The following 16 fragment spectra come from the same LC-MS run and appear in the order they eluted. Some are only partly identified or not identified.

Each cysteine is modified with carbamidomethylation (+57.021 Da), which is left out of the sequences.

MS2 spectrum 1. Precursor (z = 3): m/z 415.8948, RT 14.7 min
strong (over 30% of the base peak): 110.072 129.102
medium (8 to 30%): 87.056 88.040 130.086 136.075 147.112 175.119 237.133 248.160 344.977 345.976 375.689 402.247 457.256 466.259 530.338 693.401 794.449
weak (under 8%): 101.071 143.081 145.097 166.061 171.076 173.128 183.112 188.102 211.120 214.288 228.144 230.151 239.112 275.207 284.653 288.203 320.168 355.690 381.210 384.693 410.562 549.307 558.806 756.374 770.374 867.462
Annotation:
- 175.12: y1
- 288.20: y2
- 402.25: y3
- 530.34: y4
- 693.40: y5
- 794.45: y6
- 466.26: y7++
- 457.26: y7-H2O++
- 87.06: a1
- 188.10: a2
- 110.07: imm. H
- 136.08: imm. Y
Likeliest peptide: NTVHTYKNLR, 99%

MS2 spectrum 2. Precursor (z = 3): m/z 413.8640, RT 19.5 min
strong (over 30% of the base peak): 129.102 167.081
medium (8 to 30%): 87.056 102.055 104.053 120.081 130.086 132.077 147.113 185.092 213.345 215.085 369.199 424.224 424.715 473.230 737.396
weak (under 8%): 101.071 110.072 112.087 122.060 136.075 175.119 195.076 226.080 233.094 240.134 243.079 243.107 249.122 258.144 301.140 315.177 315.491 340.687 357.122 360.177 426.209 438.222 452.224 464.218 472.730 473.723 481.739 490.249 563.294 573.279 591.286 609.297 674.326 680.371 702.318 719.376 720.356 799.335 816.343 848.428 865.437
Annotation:
- 147.11: y1
- 680.37: y5
- 340.69: y5++
- 737.40: y6
- 369.20: y6++
- 865.44: y7
- 490.25: y8++
- 129.10: y1-H2O
- 130.09: y1-NH3
- 258.14: y2-H2O
- 719.38: y6-H2O
- 720.36: y6-NH3
- 848.43: y7-NH3
- 424.22: y7-H2O++
- 424.72: y7-NH3++
- 481.74: y8-NH3++
- 243.08: b2-H2O
- 357.12: b3-H2O
- 102.06: a1
- 233.09: a2
- 315.18: int GTR
- 87.06: imm. N
- 101.07: imm. Q
- 104.05: imm. M
- 112.09: imm. R-NH3
- 120.08: imm. F
Likeliest peptide: EMNQGTRFEK, 90%

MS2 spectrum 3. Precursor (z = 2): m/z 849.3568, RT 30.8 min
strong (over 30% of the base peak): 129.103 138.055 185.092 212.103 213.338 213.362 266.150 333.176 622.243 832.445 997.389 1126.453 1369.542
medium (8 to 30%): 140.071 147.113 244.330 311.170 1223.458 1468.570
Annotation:
- 147.11: y1
- 333.18: y3
- 622.24: y5
- 997.39: y8
- 1126.45: y9
- 1369.54: y11
- 129.10: y1-H2O
- 1223.46: y10-NH3
- 212.10: b2-H2O
- 311.17: b3-H2O
Likeliest peptide: QTVENENNFCEGEK, 90%

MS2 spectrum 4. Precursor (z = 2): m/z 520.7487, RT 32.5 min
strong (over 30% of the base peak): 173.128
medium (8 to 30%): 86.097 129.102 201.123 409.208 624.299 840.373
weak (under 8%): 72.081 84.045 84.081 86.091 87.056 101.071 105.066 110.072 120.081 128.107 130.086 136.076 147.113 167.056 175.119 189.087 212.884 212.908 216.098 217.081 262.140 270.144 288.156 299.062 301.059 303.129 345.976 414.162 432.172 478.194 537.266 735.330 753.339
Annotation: none made
Likeliest peptide: unknown

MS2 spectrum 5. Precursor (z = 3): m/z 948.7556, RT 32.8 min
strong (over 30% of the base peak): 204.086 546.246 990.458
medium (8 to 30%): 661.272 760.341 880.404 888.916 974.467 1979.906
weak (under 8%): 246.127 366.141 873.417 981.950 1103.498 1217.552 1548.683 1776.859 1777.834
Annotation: none made
Likeliest peptide: unknown

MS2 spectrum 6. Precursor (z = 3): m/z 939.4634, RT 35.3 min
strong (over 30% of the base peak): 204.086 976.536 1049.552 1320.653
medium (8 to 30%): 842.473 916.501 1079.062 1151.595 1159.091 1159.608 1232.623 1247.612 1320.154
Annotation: none made
Likeliest peptide: no confident match

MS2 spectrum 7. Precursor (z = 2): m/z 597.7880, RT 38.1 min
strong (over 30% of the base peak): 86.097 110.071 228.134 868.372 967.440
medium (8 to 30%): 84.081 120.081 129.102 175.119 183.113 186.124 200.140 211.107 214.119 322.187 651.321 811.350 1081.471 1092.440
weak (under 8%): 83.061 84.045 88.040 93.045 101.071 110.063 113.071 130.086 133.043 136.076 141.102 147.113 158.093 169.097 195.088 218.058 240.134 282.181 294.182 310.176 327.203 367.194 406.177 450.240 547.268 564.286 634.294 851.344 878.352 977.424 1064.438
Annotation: none made
Likeliest peptide: not identified

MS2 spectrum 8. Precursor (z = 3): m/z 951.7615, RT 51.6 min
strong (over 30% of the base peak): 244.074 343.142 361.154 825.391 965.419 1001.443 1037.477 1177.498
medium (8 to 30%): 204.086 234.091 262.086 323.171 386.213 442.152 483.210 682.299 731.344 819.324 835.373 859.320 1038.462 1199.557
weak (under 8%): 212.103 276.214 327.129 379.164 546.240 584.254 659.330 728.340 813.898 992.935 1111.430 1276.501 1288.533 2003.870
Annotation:
- 682.30: y5
- 965.42: y8
- 483.21: y8++
- 1177.50: y10
- 1001.44: y17++
- 262.09: b2
- 361.15: b3
- 1288.53: y11-NH3
- 992.94: y17-NH3++
- 244.07: b2-H2O
- 343.14: b3-H2O
- 835.37: b7-NH3
- 234.09: a2
- 323.17: int PPQ
- 379.16: int YTN
- 728.34: int PQCTLQ
Likeliest peptide: CTVYTNIPPQCTLQPDPADSCCKK, 90%

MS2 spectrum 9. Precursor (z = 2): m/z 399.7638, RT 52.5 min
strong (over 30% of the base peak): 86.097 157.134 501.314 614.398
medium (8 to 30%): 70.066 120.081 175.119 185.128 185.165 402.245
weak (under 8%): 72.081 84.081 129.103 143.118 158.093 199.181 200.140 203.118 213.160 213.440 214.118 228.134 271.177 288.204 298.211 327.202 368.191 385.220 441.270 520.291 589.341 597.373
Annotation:
- 175.12: y1
- 288.20: y2
- 402.25: y3
- 501.31: y4
- 614.40: y5
- 185.13: b2
- 298.21: b3
- 158.09: y1-NH3
- 271.18: y2-NH3
- 385.22: y3-NH3
- 597.37: y5-NH3
- 157.13: a2
- 185.17: int LV-CO
- 200.14: int NL-CO
- 213.16: int LV
- 214.12: int VN
- 228.13: int NL
- 327.20: int LVN
- 72.08: imm. V
- 86.10: imm. L/I
Likeliest peptide: AILVNLR, 85%

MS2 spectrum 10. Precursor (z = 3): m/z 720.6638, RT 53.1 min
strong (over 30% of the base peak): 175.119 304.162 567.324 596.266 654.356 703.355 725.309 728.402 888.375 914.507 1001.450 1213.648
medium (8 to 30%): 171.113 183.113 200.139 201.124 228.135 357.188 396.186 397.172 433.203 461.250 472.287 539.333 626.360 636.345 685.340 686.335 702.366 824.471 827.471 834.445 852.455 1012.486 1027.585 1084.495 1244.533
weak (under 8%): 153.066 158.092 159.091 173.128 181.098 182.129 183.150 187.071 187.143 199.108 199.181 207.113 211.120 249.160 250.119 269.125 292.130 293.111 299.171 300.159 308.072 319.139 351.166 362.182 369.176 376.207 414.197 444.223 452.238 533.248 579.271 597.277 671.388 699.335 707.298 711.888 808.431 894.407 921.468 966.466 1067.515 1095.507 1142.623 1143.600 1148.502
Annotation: none made
Likeliest peptide: no peptide assigned

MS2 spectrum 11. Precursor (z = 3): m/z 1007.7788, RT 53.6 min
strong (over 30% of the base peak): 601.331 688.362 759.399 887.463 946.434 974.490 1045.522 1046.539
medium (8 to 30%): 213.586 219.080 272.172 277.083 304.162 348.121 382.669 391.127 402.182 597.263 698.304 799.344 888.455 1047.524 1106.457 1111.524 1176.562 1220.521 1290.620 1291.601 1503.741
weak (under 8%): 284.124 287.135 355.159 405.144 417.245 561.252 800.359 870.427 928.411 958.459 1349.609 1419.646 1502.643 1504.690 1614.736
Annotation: none made
Likeliest peptide: no confident match

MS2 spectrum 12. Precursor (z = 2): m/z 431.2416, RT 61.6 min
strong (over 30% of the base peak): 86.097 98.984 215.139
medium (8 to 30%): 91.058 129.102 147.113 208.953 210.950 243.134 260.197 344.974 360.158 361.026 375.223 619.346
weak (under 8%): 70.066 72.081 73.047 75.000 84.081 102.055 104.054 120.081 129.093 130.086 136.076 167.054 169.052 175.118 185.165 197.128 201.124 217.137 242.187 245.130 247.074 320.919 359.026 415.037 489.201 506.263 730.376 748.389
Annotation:
- 147.11: y1
- 260.20: y2
- 375.22: y3
- 506.26: y4
- 619.35: y5
- 748.39: y6
- 243.13: b2
- 129.10: y1-H2O
- 130.09: y1-NH3
- 242.19: y2-H2O
- 730.38: y6-H2O
- 215.14: a2
- 217.14: int IM-CO
- 245.13: int IM
- 247.07: int MD
- 360.16: int IMD
- 489.20: int EIMD
- 84.08: imm. K-NH3
- 86.10: imm. L/I
- 102.06: imm. E
- 104.05: imm. M
Likeliest peptide: LEIMDLK, 95%

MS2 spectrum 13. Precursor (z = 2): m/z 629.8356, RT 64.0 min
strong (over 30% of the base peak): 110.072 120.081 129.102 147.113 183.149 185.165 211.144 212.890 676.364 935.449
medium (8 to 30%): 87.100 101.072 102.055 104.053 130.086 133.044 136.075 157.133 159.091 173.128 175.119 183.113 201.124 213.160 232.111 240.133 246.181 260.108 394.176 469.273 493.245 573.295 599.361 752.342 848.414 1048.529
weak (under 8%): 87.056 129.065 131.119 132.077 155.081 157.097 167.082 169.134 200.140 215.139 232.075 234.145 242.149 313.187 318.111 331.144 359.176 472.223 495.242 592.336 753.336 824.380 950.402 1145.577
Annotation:
- 147.11: y1
- 246.18: y2
- 676.36: y6
- 848.41: y8
- 935.45: y9
- 1048.53: y10
- 1145.58: y11
- 573.30: y11++
- 211.14: b2
- 129.10: y1-H2O
- 130.09: y1-NH3
- 183.15: a2
- 102.06: imm. E
- 120.08: imm. F
Likeliest peptide: IPLSGDGPFEVK, 95%

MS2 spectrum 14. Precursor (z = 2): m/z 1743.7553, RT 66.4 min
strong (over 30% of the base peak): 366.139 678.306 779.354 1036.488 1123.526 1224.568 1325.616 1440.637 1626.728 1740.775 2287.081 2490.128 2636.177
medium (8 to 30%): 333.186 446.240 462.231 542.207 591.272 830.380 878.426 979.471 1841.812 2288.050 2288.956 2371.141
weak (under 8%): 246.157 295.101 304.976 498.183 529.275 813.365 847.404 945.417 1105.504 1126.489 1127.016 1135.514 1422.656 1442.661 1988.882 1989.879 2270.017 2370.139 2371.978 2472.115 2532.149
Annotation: none made
Likeliest peptide: no peptide assigned

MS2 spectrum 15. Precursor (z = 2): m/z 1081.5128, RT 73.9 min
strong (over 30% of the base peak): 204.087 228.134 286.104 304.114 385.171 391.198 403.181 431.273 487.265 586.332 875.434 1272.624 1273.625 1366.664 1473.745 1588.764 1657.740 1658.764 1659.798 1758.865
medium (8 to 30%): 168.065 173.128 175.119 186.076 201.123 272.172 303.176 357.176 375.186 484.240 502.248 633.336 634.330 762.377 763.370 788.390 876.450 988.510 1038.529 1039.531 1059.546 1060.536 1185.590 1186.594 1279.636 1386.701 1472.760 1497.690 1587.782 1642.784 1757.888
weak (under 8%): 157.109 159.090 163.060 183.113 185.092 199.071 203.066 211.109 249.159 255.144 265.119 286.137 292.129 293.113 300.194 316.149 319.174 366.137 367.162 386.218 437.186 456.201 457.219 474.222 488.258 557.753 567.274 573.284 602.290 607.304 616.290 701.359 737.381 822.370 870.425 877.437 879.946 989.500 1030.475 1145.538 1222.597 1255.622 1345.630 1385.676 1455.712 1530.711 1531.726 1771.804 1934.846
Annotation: none made
Likeliest peptide: unknown

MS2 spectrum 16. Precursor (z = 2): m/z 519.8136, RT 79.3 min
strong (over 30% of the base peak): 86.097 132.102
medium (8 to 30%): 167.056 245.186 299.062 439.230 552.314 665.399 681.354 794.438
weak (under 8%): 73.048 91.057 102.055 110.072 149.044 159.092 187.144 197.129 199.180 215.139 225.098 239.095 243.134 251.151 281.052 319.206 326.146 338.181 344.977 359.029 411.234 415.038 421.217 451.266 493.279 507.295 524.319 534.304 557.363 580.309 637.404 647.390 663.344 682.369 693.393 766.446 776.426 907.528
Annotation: none made
Likeliest peptide: no reliable match

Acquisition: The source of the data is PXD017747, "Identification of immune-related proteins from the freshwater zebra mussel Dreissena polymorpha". Organism of origin: Dreissena polymorpha. The digestion used trypsin. Mass spectrometer used: Q Exactive HF.